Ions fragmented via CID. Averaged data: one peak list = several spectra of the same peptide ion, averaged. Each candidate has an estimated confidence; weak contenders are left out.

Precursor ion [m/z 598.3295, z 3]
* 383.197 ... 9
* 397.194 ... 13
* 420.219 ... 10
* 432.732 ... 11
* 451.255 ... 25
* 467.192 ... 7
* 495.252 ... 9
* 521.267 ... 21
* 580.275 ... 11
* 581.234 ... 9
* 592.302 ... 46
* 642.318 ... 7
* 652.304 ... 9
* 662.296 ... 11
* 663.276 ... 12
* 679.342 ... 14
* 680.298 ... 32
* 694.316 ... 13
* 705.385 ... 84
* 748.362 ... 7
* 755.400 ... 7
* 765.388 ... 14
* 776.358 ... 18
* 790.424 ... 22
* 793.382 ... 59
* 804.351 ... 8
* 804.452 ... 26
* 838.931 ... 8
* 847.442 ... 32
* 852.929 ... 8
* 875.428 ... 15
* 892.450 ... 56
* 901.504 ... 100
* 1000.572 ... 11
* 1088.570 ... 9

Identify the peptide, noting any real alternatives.
VNNQSHLVPVLATC(cam)IK
Conf.: firm, 99%
Lower-ranked matches: none close

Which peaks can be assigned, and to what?
y8 901.504
y6 705.385
b7 793.382
b8 892.450
y5 592.302
y15++ 847.442
b6 680.298
y7 804.452
y8++ 451.255
y14++ 790.424
y4 521.267
b7-NH3 776.358
b8-NH3 875.428
a7 765.388
b7++ 397.194
b6-NH3 663.276
y9 1000.572
b6-H2O 662.296
y3 420.219
b9++ 495.252
a6 652.304
b10 1088.570
y15-NH3++ 838.931
internal PVLATC(cam) 642.318
internal NQSH 467.192

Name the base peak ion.
The annotation at m/z 901.504 is y8, which stands for the last 8 residues (PVLATCIK), charge 1+.

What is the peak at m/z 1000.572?
The signal at m/z 1000.572 corresponds to y9, namely the last 9 residues (VPVLATCIK), charge 1+.